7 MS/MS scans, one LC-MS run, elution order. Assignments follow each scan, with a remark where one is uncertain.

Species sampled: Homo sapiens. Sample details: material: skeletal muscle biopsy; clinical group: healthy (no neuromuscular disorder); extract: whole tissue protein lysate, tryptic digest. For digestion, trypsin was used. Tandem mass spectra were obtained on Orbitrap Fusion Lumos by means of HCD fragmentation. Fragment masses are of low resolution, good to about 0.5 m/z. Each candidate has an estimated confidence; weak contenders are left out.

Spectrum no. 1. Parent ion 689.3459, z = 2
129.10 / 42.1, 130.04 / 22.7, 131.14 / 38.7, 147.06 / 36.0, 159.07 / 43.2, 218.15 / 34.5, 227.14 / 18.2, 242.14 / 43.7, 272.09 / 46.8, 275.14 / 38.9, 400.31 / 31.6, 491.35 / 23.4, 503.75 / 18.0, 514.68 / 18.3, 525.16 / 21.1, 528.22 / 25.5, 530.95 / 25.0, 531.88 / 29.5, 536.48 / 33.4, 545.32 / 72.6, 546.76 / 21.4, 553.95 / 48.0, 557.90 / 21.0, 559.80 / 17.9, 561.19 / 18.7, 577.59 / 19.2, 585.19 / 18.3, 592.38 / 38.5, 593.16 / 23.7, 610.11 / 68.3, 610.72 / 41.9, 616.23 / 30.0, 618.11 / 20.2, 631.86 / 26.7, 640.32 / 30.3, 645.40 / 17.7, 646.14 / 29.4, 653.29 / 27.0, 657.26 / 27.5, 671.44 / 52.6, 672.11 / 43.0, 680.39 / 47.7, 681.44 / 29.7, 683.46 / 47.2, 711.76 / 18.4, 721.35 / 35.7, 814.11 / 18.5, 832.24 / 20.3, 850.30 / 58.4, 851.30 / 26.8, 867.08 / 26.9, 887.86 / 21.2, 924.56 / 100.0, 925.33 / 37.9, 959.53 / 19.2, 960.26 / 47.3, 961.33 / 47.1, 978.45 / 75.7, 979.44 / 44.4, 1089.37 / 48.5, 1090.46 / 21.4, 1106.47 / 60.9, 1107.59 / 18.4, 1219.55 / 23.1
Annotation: y1 +K (147.06) | y2 +K (275.14) | y4 +SE (491.35) | y5 +T (592.38) | y6 +E (721.35) | y7 +E (850.30) | y8 +Q (978.45) | y9 +Q (1106.47) | y9^2 (553.95) | y10 +L (1219.55) | y10^2 (610.72) | b2 +SA (159.07) | b3 +L (272.09) | b4 +Q (400.31) | b5 +Q (528.22) | b6 +E (657.26) | b11^2 (616.23) | a2 (131.14) | prec-H2O^2 (680.39) | y7 13C (851.30) | y8 13C (979.44) | y9 13C (1107.59)
First choice: SALQQEETSEKK (0.99)
Precursor mass error: -0.8 ppm
Intensity explained: 39%
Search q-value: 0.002
Source protein: Myomesin-1 (MYOM1, P52179)
Precursor neutral mass: 1376.677 Da

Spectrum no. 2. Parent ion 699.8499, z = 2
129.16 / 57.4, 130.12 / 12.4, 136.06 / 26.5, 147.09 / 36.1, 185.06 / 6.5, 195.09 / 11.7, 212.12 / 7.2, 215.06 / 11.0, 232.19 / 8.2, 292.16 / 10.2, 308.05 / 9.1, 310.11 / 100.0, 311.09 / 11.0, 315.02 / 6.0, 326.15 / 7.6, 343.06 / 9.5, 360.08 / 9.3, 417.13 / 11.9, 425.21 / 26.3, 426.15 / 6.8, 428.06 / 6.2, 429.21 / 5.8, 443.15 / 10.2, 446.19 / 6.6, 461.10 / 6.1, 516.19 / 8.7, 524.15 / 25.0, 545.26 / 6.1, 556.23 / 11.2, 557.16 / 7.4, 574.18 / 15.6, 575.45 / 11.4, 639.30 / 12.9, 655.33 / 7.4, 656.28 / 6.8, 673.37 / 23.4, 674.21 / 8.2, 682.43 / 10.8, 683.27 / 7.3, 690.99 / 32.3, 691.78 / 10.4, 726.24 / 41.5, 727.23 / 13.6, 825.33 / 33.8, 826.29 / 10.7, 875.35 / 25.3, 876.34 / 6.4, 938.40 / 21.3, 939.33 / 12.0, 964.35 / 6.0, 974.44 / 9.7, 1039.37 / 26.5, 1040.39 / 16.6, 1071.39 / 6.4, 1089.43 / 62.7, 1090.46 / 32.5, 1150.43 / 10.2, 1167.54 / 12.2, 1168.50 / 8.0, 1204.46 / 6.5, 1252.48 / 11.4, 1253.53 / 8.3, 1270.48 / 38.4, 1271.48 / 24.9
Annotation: y1 +K (147.09) | y2 +Y (310.11) | y3 +D (425.21) | y4 +V (524.15) | y5 +D (639.30) | y6 +S (726.24) | y7 +V (825.33) | y8 +L (938.40) | y9 +T (1039.37) | y10 +Q (1167.54) | y11 +C (1270.48) | b3 +KCQ (360.08) | b4 +T (461.10) | b5 +L (574.18) | b6 +V (673.37) | b8 +SD (875.35) | b9 +V (974.44) | b10 +D (1089.43) | b10^2 (545.26) | b11 +Y (1252.48) | y1-H2O (129.16) | y2-H2O (292.16) | y10-NH3 (1150.43) | b2-NH3 (215.06) | b3-NH3 (343.06) | b4-H2O (443.15) | b5-H2O (556.23) | b6-H2O (655.33) | b10-H2O (1071.39) | prec-H2O^2 (690.99) | imm. Y (136.06) | y3 13C (426.15) | b6 13C (674.21) | y6 13C (727.23) | y7 13C (826.29) | b8 13C (876.34) | y8 13C (939.33) | y9 13C (1040.39) | b10 13C (1090.46) | y10 13C (1168.50) | y11 13C (1271.48)
First choice: KCQTLVSDVDYK (0.99)
Precursor mass error: -0.6 ppm
Intensity explained: 82%
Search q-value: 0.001
Source protein: Nebulin (NEB, P20929)
Precursor neutral mass: 1397.685 Da

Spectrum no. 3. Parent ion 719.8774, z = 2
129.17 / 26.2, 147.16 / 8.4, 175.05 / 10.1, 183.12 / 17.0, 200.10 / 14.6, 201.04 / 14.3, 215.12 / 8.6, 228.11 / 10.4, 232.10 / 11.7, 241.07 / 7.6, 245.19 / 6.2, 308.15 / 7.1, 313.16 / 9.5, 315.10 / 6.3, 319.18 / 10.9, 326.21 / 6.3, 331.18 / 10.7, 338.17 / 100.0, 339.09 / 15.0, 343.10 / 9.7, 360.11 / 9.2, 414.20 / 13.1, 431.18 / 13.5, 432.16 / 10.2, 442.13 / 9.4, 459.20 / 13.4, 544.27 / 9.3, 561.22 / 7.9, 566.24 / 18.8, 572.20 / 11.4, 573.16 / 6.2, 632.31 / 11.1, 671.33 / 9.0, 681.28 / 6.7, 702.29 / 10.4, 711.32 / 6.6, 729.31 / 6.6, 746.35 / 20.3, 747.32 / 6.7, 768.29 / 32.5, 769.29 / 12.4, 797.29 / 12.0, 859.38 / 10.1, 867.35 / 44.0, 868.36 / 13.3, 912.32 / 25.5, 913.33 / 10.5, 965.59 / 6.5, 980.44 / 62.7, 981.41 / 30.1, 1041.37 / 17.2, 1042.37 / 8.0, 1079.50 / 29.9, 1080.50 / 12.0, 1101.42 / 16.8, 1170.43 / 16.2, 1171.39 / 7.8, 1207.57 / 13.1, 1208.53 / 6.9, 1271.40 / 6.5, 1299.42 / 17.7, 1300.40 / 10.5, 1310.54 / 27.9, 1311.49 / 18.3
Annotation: y1 +R (175.05) | y2 +Y (338.17) | y4 +ID (566.24) | y5 +D (681.28) | y6 +S (768.29) | y7 +V (867.35) | y8 +L (980.44) | y9 +V (1079.50) | y10 +Q (1207.57) | y11 +C (1310.54) | b2 +KC (232.10) | b3 +Q (360.11) | b4 +V (459.20) | b5 +L (572.20) | b6 +V (671.33) | b10 (1101.42) | b2-NH3 (215.12) | b3-NH3 (343.10) | b4-NH3 (442.13) | a4 (431.18) | a5 (544.27) | y6 13C (769.29) | y7 13C (868.36) | y8 13C (981.41) | y9 13C (1080.50) | y10 13C (1208.53) | y11 13C (1311.49)
First choice: KCQVLVSDIDYR (0.90)
Precursor mass error: +8.1 ppm
Intensity explained: 57%
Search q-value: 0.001
Source protein: Nebulin (NEB, P20929)
Precursor neutral mass: 1437.740 Da

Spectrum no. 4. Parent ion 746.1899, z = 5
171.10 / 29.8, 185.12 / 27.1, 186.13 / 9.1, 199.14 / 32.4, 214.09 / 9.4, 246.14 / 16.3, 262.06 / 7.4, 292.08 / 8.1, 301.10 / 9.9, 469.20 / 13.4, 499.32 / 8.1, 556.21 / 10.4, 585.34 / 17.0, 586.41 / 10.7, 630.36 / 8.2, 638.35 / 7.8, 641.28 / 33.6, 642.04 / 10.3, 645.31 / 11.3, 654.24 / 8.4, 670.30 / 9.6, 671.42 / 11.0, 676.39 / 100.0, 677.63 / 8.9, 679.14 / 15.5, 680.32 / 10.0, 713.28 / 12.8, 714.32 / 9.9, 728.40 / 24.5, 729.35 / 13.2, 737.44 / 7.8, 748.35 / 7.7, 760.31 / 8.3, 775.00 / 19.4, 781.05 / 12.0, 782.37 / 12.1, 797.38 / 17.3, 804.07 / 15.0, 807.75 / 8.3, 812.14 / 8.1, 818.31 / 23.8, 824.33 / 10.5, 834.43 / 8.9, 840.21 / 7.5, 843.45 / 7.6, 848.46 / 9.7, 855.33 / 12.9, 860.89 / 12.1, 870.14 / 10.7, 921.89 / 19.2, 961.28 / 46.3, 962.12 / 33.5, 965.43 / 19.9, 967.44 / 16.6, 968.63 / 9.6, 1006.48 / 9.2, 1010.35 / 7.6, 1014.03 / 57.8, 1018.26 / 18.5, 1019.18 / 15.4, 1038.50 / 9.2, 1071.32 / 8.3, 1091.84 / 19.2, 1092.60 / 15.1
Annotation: -
First choice: no confident match
Precursor neutral mass: 3725.913 Da

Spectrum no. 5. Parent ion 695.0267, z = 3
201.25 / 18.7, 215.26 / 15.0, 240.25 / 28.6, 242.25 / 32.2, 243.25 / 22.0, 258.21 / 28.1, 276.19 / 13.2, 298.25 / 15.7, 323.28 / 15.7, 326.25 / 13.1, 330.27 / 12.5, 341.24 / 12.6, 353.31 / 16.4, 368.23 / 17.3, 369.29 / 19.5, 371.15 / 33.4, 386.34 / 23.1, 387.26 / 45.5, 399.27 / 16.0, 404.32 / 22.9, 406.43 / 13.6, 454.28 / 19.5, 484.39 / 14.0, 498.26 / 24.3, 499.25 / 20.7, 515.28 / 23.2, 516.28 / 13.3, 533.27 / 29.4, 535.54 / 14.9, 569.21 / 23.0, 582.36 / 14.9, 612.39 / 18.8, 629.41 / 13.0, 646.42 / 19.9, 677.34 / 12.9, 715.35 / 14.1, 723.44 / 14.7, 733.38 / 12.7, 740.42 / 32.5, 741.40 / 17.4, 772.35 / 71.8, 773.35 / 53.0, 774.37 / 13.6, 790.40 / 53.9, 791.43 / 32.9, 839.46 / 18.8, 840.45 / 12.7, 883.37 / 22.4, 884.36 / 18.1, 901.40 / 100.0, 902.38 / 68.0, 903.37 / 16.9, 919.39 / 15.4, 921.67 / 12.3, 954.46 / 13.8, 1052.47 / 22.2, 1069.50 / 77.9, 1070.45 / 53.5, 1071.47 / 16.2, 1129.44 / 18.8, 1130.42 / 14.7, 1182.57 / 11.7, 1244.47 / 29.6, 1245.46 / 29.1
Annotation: -
First choice: no peptide assigned
Precursor neutral mass: 2082.058 Da

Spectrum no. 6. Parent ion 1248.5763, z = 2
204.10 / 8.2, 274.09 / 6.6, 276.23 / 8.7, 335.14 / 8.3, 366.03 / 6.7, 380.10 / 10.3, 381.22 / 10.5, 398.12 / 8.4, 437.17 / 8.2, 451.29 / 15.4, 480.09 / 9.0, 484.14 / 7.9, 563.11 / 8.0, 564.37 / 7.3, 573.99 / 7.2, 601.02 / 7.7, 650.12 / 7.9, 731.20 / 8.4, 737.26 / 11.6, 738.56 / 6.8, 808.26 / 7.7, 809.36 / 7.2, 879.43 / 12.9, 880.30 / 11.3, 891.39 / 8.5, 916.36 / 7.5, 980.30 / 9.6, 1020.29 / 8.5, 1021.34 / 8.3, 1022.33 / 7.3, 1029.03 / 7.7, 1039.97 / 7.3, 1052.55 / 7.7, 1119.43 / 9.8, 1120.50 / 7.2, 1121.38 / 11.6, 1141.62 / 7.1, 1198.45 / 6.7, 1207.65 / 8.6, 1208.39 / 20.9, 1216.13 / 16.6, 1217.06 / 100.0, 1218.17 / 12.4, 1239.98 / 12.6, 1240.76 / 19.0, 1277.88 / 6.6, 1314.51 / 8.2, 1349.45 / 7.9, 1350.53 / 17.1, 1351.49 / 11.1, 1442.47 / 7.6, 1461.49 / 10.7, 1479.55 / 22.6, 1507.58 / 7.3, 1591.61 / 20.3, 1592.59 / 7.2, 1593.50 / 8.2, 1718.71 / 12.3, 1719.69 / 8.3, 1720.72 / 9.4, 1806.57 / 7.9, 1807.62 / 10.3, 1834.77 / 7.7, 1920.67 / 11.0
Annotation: y2 +C(cam)R (335.14) | y7 (891.39) | y8 +E (1020.29) | y9 +V (1119.43) | y11 +TE (1349.45) | y14 +QLQ (1718.71) | b2 +KM(ox) (276.23) | b13^2 (738.56) | prec-NH3^2 (1239.98) | y9 13C (1120.50) | y14 13C (1719.69)
First choice: KM(ox)DADLSQLQTEVEEAVQEC(cam)R isolated at M+1 (0.40); or KM(ox)DADLSQLQTEVEEAVQ(deam)EC(cam)R (0.05); or KM(ox)DADLSQLQ(deam)TEVEEAVQEC(cam)R (0.05)
Precursor neutral mass: 2495.138 Da (M+1 peak)

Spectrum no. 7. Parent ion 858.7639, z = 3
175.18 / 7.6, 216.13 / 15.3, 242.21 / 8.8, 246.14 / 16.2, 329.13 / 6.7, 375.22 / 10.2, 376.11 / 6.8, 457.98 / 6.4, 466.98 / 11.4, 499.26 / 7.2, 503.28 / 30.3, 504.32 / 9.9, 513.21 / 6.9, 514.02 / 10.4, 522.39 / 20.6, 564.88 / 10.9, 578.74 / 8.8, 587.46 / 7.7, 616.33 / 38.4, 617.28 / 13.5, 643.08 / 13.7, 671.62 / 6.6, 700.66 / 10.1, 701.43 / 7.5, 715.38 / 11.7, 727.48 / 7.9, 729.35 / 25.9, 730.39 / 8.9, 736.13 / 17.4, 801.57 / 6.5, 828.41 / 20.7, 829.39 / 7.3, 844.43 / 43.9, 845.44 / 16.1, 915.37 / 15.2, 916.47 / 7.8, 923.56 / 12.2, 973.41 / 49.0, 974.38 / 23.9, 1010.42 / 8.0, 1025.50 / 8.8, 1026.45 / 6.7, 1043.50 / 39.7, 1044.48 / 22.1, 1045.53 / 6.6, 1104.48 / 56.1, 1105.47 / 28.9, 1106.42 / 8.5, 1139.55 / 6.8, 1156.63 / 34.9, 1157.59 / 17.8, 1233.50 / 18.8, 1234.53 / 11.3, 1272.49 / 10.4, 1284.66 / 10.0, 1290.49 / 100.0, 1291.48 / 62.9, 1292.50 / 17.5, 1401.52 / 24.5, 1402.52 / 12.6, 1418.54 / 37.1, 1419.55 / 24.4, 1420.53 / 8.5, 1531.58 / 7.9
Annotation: -
First choice: not identified
Precursor neutral mass: 2573.270 Da